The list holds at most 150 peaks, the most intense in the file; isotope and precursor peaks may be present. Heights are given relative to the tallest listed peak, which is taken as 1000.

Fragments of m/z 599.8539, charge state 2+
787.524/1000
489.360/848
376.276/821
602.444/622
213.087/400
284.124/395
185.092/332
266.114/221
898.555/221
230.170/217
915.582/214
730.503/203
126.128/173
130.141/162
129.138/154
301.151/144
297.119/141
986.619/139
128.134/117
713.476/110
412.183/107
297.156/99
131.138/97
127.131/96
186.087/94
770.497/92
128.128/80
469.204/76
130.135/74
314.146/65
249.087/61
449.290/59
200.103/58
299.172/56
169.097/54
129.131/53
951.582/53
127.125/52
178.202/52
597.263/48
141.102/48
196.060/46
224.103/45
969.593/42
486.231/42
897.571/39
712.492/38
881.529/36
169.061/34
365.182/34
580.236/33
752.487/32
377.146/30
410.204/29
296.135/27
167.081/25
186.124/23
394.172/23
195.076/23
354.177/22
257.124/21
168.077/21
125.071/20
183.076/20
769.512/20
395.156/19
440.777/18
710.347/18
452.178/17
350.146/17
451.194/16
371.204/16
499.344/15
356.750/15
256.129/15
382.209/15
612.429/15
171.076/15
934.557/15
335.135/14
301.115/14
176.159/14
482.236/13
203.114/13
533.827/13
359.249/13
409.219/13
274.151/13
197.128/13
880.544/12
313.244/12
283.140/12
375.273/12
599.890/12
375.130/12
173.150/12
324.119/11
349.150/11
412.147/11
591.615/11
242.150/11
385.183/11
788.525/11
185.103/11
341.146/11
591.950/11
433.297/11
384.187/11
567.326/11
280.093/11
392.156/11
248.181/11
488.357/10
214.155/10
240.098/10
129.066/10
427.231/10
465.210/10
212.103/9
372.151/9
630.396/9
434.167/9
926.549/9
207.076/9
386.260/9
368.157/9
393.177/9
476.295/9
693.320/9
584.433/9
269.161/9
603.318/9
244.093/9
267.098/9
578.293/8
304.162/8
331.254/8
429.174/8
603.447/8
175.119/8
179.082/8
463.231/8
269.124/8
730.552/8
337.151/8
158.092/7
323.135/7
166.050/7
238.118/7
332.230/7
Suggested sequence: DPAQGQLLK[TMT6plex] - 99%
Modifications: a TMT 6/10/11-plex tag on K9
Share of listed intensity explained: 82%
Bond coverage: 7 of 8
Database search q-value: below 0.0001
From protein: Glycerol-3-phosphate dehydrogenase [NAD(+)], cytoplasmic (Gpd1, P13707)
Residues whose order the peaks leave open: D1-P2
Explained peaks: 126.128 tag reporter, 127.125 tag reporter, 127.131 tag reporter, 128.128 tag reporter, 128.134 tag reporter, 129.131 tag reporter, 129.138 tag reporter, 130.135 tag reporter, 130.141 tag reporter, 131.138 tag reporter, 141.102 int PA-CO, 158.092 int QG-CO, 169.097 int PA, 185.092 a2, 186.087 int QG, 195.076 b2-H2O, 200.103 int AQ, 213.087 b2, 214.155 int QL-CO, 230.170 whole tag, 242.150 int QL, 256.129 a3, 257.124 int AQG, 266.114 b3-H2O, 284.124 b3, 297.156 int PAQ, 299.172 int GQL, 314.146 int QGQ, 354.177 int PAQG, 359.249 y1-NH3, 376.276 y1, 384.187 a4, 385.183 int AQGQ, 394.172 b4-H2O, 395.156 b4-NH3, 412.183 b4, 427.231 int QGQL, 451.194 b5-H2O, 452.178 b5-NH3, 469.204 b5, 482.236 int PAQGQ, 489.360 y2, 533.827 y8-NH3²⁺, 580.236 b6-NH3, 584.433 y3-H2O, 597.263 b6, 602.444 y3, 603.447 y3 M+1, 693.320 b7-NH3, 710.347 b7, 712.492 y4-H2O, 713.476 y4-NH3, 730.503 y4, 770.497 y5-NH3, 787.524 y5, 788.525 y5 M+1, 898.555 y6-NH3, 915.582 y6, 969.593 y7-NH3, 986.619 y7

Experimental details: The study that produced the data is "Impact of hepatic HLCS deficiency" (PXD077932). Sample origin: Mus musculus. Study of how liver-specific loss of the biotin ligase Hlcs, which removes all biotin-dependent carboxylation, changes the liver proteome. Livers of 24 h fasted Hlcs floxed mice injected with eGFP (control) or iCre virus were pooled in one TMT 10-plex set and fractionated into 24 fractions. Sample details: run type: fraction series; material: liver; genotype: Hlcs floxed; time: 24 h fasted; tmt mix: eGFP-injected control and iCre-injected Hlcs liver knockout; fraction: 22. Digest: trypsin. Tandem mass spectra were obtained on Orbitrap Fusion Lumos by means of HCD fragmentation.